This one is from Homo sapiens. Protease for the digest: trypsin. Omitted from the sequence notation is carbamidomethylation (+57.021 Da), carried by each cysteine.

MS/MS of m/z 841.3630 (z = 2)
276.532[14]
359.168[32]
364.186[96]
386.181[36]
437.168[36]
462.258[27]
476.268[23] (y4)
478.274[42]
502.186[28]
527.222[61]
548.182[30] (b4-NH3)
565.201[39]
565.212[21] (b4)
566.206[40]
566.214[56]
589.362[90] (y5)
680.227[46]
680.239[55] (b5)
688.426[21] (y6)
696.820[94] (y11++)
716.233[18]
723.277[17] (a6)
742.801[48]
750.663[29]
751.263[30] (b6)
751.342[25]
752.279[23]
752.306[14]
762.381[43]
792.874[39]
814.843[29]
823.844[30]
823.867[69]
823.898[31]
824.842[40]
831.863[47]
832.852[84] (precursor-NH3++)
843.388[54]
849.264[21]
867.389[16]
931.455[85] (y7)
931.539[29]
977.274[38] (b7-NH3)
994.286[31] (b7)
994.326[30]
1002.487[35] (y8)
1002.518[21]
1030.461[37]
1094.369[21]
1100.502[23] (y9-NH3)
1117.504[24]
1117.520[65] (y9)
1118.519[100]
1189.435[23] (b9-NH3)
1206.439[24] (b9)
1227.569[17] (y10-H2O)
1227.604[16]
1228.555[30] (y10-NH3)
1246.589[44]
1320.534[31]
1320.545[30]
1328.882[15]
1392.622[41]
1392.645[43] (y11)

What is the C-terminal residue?
K, that is, lysine.

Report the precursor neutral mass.
1680.711 Da, where the mass equals 2 times (m/z − 1.00728).

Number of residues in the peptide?
Its length is 13 residues.

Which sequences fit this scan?
CEFQDAY[Phospho]VLLSEK, 0.99

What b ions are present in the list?
b4, b5, b6, b7 and b9.

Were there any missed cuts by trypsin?
Missed cleavages: none.

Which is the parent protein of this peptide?
60 kDa heat shock protein, mitochondrial (HSPD1, P10809), residues 237 to 249.